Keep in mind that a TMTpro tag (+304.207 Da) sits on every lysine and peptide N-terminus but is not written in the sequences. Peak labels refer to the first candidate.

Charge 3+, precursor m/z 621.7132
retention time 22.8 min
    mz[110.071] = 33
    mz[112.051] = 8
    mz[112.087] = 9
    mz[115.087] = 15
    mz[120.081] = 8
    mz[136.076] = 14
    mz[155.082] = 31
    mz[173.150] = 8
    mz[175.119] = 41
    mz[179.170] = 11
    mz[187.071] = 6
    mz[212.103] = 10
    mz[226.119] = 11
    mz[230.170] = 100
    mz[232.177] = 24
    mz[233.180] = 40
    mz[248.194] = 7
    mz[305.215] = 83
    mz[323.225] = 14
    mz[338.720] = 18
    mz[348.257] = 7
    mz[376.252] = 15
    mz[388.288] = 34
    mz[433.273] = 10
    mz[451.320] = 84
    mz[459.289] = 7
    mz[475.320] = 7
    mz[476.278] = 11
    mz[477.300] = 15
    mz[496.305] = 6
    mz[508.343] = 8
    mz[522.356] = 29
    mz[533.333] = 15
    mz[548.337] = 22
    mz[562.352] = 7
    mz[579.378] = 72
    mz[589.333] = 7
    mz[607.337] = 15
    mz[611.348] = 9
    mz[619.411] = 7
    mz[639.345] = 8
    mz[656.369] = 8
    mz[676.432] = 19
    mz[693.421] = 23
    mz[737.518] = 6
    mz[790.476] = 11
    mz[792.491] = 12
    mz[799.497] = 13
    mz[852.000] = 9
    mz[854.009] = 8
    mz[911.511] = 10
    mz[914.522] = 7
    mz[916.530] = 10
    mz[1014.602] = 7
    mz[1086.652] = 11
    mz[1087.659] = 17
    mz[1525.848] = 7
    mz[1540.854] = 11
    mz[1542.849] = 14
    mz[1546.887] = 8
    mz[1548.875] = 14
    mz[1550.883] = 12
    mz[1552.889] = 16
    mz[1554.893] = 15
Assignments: imm Y 136.076, cleaved tag 305.215, y1 451.320, b2 476.278, y2-NH3 562.352, y2 579.378, a3 611.348, b3 639.345, y3 693.421, y4 792.491
Sequence: GNYKVNQK (confidence 99%)
Cleavages seen: 6 of 7 | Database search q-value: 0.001 | From protein: SR-related and CTD-associated factor 4 (SCAF4, O95104) | Position in protein: 566-573 | Taxon: Homo sapiens | Order not fixed by the main ion series: G1-N2

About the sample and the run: Source species: Homo sapiens. Recorded for this sample: strain: LNCaP; material: nuclear lysate. Digestion: trypsin. Precursors were fragmented using HCD; instrument: Orbitrap Exploris 480.